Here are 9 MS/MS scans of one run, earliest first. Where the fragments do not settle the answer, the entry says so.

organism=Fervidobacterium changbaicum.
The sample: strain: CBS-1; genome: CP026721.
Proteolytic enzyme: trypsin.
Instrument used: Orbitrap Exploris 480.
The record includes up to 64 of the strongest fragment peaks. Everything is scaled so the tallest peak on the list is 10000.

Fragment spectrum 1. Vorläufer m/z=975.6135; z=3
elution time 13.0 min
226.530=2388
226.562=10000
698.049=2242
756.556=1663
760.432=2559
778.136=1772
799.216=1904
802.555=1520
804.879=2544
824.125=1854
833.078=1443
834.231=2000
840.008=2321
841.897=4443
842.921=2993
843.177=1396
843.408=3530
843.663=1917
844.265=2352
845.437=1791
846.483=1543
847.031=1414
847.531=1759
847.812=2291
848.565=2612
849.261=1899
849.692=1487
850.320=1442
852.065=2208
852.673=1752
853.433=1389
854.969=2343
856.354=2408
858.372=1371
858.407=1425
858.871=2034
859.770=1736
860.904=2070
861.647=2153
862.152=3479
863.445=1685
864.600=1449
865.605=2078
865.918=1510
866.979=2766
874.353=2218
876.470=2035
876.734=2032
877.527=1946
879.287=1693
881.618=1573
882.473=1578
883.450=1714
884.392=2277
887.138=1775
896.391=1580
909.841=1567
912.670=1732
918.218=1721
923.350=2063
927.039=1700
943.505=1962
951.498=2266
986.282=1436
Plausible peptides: unassigned

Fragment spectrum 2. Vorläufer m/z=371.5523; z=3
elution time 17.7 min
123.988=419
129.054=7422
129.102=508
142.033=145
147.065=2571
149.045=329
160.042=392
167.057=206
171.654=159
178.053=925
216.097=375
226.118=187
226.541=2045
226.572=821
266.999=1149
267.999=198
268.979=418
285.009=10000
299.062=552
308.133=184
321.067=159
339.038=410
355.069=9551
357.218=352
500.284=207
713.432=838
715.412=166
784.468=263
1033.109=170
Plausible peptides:
1. LNTEPAKALR 0.50
Ion assignments:
mz,ion
784.47,y7
500.28,y9²⁺ +NT

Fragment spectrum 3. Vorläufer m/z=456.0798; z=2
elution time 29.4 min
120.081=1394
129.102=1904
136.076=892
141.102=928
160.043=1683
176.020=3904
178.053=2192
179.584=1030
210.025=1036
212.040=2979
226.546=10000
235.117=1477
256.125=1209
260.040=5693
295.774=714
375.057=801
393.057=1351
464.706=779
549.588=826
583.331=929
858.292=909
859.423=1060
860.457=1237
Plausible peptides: not identified

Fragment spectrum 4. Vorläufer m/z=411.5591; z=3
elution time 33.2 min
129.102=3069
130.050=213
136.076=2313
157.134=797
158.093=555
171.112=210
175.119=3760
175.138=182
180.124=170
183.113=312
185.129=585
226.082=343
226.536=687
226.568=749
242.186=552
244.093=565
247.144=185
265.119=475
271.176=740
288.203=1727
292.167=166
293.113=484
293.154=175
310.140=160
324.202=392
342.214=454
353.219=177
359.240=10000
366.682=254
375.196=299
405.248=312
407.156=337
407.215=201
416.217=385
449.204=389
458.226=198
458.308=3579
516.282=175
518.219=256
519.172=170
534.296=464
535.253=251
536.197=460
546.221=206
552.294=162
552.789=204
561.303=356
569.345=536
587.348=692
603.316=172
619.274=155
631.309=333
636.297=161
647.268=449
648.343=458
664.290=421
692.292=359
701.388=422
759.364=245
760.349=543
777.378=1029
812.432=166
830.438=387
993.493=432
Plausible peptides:
1. ANYDPLTVALR 0.70
Ion assignments:
mz,ion
175.12,y1 +R
288.20,y2 +L
359.24,y3 +A
180.12,y3²⁺
458.31,y4 +V
271.18,y2-NH3
342.21,y3-NH3
158.09,a2
157.13,internal-AL-CO
171.11,internal-VA
185.13,internal-AL
136.08,Imm-Y

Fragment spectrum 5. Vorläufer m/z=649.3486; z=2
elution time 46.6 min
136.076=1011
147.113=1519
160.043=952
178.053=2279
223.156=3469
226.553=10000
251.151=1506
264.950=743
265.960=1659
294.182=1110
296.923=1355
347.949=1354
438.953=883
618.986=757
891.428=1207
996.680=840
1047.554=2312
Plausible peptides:
1. HIEVNSPNIFK 0.90
Chemical formula: C59H92N16O17
Calculated mass: 1296.6826 Da
Precursor mass error: +0.0 ppm
Matched intensity: 34%
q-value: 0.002
Stretches of unproven order: H1-I2, E3-N8
Ion assignments:
mz,ion
147.11,y1 +K
294.18,y2 +F
1047.55,y9
251.15,b2 +HI
891.43,b8
223.16,a2

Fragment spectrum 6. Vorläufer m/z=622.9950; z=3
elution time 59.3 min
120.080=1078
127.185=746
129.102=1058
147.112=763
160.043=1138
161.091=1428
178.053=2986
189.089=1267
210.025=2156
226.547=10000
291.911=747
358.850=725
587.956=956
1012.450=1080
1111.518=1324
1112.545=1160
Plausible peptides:
1. TSVEILIVDENSKEYK 0.90
Chemical formula: C82H135N19O30
Calculated mass: 1865.9622 Da
Precursor mass error: +0.5 ppm
Matched intensity: 24%
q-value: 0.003
Stretches of unproven order: T1-S2, V3-I7, D9-Y15
Ion assignments:
mz,ion
147.11,y1 +K
1012.45,y8
1111.52,y9 +V
189.09,b2 +TS
129.10,y1-H2O
161.09,a2

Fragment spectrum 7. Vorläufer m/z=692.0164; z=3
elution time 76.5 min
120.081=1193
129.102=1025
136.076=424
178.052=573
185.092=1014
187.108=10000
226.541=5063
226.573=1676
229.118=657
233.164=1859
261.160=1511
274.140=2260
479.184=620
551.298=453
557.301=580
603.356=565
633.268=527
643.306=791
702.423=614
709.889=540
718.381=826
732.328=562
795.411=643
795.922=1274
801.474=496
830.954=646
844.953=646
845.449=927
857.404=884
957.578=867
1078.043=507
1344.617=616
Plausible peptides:
1. IFILDEATSNIDVETEHK 0.60
Ion assignments:
mz,ion
643.31,y5
857.40,y7 +DV
261.16,b2 +IF
129.10,y1-H2O
233.16,a2
120.08,Imm-F

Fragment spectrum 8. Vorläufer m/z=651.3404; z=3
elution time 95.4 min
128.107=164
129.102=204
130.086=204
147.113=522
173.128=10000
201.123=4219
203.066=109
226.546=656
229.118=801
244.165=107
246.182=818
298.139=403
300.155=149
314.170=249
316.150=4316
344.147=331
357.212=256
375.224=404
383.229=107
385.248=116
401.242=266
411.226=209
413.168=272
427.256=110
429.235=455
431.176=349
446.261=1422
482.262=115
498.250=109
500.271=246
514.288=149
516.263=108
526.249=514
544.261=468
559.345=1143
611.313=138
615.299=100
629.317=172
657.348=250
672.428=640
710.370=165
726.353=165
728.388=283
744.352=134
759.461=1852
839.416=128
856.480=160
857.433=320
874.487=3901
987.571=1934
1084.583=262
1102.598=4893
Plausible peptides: no peptide assigned
Seems to contain ions of: SLDLDSIIAEVK (2+), giving y1 147.11, b2 201.12, y2 246.18, b3 316.15, y3 375.22, b4 429.24, y4 446.26, b5 544.26, y5 559.35, y6 672.43, y7 759.46, y8 874.49, y9 987.57, y10 1102.60

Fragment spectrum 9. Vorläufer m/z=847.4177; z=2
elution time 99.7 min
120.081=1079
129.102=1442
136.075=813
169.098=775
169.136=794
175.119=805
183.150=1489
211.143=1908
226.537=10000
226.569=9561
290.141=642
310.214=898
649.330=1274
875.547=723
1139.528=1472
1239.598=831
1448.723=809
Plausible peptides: no reliable match